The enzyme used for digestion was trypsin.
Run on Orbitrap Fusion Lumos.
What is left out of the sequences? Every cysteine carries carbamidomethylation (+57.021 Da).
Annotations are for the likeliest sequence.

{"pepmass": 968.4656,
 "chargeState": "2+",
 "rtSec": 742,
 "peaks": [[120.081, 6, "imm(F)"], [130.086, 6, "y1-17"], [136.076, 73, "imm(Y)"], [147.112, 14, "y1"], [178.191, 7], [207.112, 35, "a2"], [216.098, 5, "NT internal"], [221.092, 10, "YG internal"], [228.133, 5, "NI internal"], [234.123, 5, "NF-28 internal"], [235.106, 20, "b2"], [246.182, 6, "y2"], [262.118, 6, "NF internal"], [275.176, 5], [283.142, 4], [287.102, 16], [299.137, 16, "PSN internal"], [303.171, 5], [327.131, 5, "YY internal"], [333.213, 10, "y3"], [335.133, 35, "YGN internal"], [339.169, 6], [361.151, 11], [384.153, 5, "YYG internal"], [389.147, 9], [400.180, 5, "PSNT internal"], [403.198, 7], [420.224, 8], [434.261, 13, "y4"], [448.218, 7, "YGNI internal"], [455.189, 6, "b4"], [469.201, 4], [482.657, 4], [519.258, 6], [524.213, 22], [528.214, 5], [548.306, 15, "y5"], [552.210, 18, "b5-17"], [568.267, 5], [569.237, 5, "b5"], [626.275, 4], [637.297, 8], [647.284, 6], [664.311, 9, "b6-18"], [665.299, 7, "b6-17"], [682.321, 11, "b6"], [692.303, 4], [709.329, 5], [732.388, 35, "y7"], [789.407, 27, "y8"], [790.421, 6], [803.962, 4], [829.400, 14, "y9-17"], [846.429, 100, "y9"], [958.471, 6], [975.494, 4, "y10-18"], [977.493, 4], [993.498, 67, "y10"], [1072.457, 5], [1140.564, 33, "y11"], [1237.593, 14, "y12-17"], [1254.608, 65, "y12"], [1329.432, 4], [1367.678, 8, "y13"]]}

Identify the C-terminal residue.
Lysine, K.

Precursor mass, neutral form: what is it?
Multiplying (m/z − 1.00728) by 2 gives a neutral mass of 1934.917 Da.

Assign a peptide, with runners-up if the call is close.
1. AYYGNINFFGGPSNTSVK	very high

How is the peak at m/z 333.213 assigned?
Peak at m/z 333.213, assigned y3: the last 3 residues (SVK), charge 1+.

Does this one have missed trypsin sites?
No missed cleavages.

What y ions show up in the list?
y1, y2, y3, y4, y5, y7, y8, y9, y10, y11, y12 and y13.